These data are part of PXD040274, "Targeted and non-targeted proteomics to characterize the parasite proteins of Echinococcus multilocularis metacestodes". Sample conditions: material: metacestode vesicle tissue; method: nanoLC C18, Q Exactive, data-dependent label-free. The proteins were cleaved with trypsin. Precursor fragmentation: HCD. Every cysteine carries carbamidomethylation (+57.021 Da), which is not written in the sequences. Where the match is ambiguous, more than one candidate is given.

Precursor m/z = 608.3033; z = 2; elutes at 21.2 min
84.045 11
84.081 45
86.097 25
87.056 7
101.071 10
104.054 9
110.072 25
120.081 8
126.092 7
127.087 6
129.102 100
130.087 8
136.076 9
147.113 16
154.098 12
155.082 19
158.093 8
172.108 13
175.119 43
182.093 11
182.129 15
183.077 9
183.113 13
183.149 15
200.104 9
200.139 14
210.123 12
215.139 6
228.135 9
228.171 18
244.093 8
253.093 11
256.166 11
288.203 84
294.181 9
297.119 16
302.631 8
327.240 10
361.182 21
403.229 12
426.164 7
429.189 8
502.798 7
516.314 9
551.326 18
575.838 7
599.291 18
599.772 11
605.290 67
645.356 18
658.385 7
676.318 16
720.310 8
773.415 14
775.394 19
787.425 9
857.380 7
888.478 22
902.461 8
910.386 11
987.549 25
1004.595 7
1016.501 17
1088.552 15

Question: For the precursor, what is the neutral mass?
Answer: 1214.592 Da = 2 × (m/z − 1.00728).

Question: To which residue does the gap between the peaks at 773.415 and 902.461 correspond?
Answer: Peak-to-peak difference 129.046; matches glutamate (E), residue mass 129.043.

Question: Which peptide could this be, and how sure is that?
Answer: QANEQELDLR
Assignment confidence: 0.99

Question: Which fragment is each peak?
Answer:
  84.045 immonium E-H2O
  86.097 immonium L/I
  87.056 immonium N
  101.071 a1
  158.093 y1-NH3
  172.108 a2
  175.119 y1
  182.093 b2-H2O
  183.077 b2-NH3
  200.104 b2
  288.203 y2
  297.119 b3-NH3
  403.229 y3
  426.164 b4-NH3
  516.314 y4
  599.291 prec-H2O 2+
  645.356 y5
  773.415 y6
  902.461 y7
  910.386 b8-H2O
  1016.501 y8

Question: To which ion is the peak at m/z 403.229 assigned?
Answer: m/z 403.229: y3, the last 3 residues (DLR), charge 1+.

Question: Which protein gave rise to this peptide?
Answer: Uncharacterized protein (EmuJ_000990200, A0A068YCA1), residues 262 to 271.